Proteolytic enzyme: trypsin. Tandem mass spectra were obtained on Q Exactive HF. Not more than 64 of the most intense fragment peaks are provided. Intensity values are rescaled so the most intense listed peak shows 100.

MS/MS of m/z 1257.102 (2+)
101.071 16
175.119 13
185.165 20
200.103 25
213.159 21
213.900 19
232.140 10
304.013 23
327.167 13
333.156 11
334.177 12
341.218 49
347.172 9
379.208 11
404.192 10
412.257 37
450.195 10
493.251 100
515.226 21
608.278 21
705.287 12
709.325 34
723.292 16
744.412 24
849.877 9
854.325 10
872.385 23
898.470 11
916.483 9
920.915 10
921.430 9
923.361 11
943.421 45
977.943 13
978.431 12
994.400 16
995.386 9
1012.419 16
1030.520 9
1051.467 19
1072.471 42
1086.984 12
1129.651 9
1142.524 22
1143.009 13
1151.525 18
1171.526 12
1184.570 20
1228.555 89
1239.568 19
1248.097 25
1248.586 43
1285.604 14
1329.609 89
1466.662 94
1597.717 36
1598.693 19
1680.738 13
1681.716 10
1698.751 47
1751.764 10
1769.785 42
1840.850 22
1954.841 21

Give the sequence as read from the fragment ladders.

The 2+ precursor ion, m/z 1257.102, has neutral mass 2512.189 Da.

The y ladder begins at 19.018 (water plus a proton) and is read from the C-terminus:
y1 175.119: +156.101 = R
y2 232.140: +57.021 = G
y3 379.208: +147.068 = F
y4 493.251: +114.043 = N
y5 608.278: +115.027 = D
y6 709.325: +101.047 = T
y7 872.385: +163.060 = Y
y8 943.421: +71.036 = A
y9 1072.471: +129.050 = E
y10 1171.526: +99.055 = V
y11 1228.555: +57.029 = G
y12 1329.609: +101.054 = T
y13 1466.662: +137.053 = H
y14 1597.717: +131.055 = M
y15 1698.751: +101.034 = T
y16 1769.785: +71.034 = A
Whole peptide (MH+) minus the last y ion: 743.41 = unidentified residues

b series | from N-terminus | start H+ (1.007):
b2 213.159: +212.152 = a mass that would fit L/I + V
b3 341.218: +128.059 = Q
b4 412.257: +71.039 = A
b(n) 744.412: +332.155 = unidentified residues
b(n) 916.483: +172.071 = a mass that would fit A + T
b(n) 1184.570: +268.087 = a mass that would fit H + M

What the steps support is <212.152>QA<332.155>ATMHTGVEAYTDNFGR; they leave the rest open.

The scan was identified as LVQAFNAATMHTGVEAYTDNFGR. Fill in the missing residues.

- LV: calculated 212.152, observed 212.152
- FNA: calculated 332.148, observed 332.155
Peptide mass: 2512.181 Da (calculated).

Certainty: 0.99
Assignments:
mz,ion
101.071,imm(Q)
175.119,y1
185.165,a2
200.103,int(QA)
213.159,b2
232.140,y2
333.156,int(AFN)
341.218,b3
347.172,int(QAF)
379.208,y3
404.192,int(AFNA)
412.257,b4
493.251,y4
608.278,y5
709.325,y6
744.412,b7
849.877,y15^2
872.385,y7
898.470,b9-H2O
916.483,b9
920.915,y17^2
943.421,y8
977.943,y18^2
1030.520,b10-NH3
1051.467,y19^2
1072.471,y9
1086.984,y20^2
1142.524,y21-NH3^2
1171.526,y10
1184.570,b11
1228.555,y11
1248.097,parent-H2O^2
1248.586,parent-NH3^2
1329.609,y12
1466.662,y13
1597.717,y14
1680.738,y15-H2O
1681.716,y15-NH3
1698.751,y15
1751.764,y16-H2O
1769.785,y16
1840.850,y17
1954.841,y18